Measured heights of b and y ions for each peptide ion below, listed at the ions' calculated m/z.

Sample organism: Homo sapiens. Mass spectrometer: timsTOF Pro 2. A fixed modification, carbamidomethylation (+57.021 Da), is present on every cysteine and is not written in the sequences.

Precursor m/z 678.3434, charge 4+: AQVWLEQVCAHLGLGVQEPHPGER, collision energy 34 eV
299.171 347 b3+
304.162 457 y2+
346.677 493 y6++
361.183 501 y3+
411.199 220 y7++
458.236 253 y4+
485.251 285 b4+
553.273 603 y10++
595.295 828 y5+
598.335 261 b5+
638.326 457 y12++
692.347 999 y6+
694.868 334 y13++
727.377 179 b6+
763.397 290 y14++
798.916 265 y15++
821.390 709 y7+
855.436 208 b7+
878.931 555 y16++
928.465 86 y17++
949.449 534 y8+
992.495 306 y18++
1048.517 485 y9+
1057.016 196 y19++
1058.536 432 b19++
1105.538 555 y10+
1113.558 966 y20++
1114.535 396 b9+
1218.623 179 y11+
1275.644 77 y12+

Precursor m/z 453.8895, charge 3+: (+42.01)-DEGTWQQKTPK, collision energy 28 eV
301.187 639 y5++
345.213 748 y3+
365.216 999 y6++
445.157 605 b4+
458.256 646 y7++
631.236 605 b5+

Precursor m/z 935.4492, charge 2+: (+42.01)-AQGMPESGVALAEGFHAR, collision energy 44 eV
656.271 830 b6+
787.385 999 y7+
899.393 473 b9+
900.469 178 y8+
970.430 963 b10+
971.506 553 y9+
1214.628 490 y12+
1283.594 839 b13+

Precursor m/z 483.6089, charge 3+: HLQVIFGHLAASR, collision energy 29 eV
327.688 666 y6++
333.188 999 y3+
379.209 412 b3+
404.225 531 y4+
429.733 840 y8++
466.759 951 b8++
478.277 943 b4+
486.275 919 y9++
517.309 666 y5+
523.301 936 b9++
591.361 904 b5+
599.838 785 y11++
654.368 595 y6+
656.380 880 y12++
711.390 476 y7+
738.430 444 b6+
795.451 491 b7+
858.458 436 y8+
971.542 389 y9+
1070.611 420 y10+
1198.669 412 y11+

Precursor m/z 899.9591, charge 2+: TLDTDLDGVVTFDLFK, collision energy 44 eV
215.139 797 b2+
330.166 448 b3+
407.265 349 y3+
431.214 459 b4+
522.292 497 y4+
546.241 502 b5+
659.325 775 b6+
669.361 775 y5+
770.408 655 y6+
774.352 628 b7+
831.373 404 b8+
869.477 868 y7+
930.441 262 b9+
968.545 333 y8+
1025.567 999 y9+
1029.510 349 b10+
1130.558 382 b11+
1140.594 448 y10+
1253.678 229 y11+
1368.705 131 y12+
1469.752 431 y13+
1584.779 284 y14+

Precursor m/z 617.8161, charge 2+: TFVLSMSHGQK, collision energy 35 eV
332.193 999 y3+
348.192 833 b3+
461.276 739 b4+
469.252 791 y4+
556.284 926 y5+
687.324 291 y6+
774.356 791 y7+
887.440 687 y8+
986.509 656 y9+
1088.519 94 b10+